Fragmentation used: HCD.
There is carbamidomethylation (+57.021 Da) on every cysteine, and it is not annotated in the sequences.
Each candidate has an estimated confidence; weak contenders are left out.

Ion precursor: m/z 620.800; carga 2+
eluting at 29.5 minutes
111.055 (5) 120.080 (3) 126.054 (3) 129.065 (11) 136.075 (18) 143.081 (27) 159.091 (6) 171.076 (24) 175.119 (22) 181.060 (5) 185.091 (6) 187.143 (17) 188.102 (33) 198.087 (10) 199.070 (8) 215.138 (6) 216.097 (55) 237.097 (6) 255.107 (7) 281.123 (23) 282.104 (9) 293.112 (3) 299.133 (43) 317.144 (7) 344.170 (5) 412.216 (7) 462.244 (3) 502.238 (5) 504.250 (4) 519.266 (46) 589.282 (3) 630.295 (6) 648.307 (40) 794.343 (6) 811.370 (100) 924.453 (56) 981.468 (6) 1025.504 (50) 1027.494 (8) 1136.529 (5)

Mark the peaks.
y6 = 811.370; y7 = 924.453; b2 = 216.097; y8 = 1025.504; y4 = 519.266; b3-H2O = 299.133; y5 = 648.307; a2 = 188.102; y1 = 175.119; imm Y = 136.075; TL-CO internal = 187.143; b2-H2O = 198.087; b2-NH3 = 199.070; b4-H2O = 412.216; b3 = 317.144; y5-H2O = 630.295; imm W = 159.091; y6-NH3 = 794.343; TL internal = 215.138; y2-NH3 = 344.170; y4-NH3 = 502.238; y8-H2O 2+ = 504.250; y3 = 462.244; YE internal = 293.112

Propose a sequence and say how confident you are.
NTTLYEGTWR
Reliability: firm